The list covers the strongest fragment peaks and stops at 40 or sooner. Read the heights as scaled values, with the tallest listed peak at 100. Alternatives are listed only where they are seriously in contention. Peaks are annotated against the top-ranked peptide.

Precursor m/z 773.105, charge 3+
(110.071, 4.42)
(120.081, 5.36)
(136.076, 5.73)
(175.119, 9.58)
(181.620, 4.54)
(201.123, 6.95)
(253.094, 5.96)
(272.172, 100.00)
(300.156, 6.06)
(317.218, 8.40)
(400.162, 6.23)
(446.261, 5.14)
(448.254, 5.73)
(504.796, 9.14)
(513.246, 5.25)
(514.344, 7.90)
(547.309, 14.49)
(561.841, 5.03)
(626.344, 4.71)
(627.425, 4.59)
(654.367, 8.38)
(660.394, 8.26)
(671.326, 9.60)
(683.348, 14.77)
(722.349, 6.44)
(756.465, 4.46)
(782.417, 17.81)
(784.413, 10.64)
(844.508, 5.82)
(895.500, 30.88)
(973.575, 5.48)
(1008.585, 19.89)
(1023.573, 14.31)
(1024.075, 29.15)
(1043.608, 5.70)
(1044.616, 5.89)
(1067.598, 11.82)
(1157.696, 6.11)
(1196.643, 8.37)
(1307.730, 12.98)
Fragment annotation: y1 = 175.119, y2 = 272.172, y5 = 671.326, y6 = 784.413, y9 = 1067.598, y10 = 1196.643, b6 = 683.348, b7 = 782.417, b8 = 895.500, b8^2 = 448.254, b9 = 1008.585, b9^2 = 504.796, b12 = 1307.730, b12^2 = 654.367, b18^2 = 1023.573, b2-NH3^2 = 120.081, internal HD = 253.094, internal LEG = 300.156, internal FHD = 400.162, internal LFHD = 513.246, H immonium = 110.071, b18^2 iso1 = 1024.075
Top candidate: RVNPTDVIILEGILLFHDPR
P(correct): 99%
Elemental formula: C106H173N29O29
Theoretical neutral mass: 2316.2954 Da
Protein match: Uridine kinase-like protein 4 (UKL4, O65583)
Species: Arabidopsis thaliana
Residues the ladder does not order: R1-D6, F16-D18

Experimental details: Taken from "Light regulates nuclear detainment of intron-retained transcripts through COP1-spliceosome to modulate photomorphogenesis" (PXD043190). The sample was taken from Arabidopsis thaliana. Experimental condition: genotype: DCS3 overexpression (HA tag); treatment: immunoprecipitation bait DCS3 (HA tag). The peptides come from proteins digested with trypsin. The fragmentation method was HCD, and the measurements were made on Orbitrap Fusion.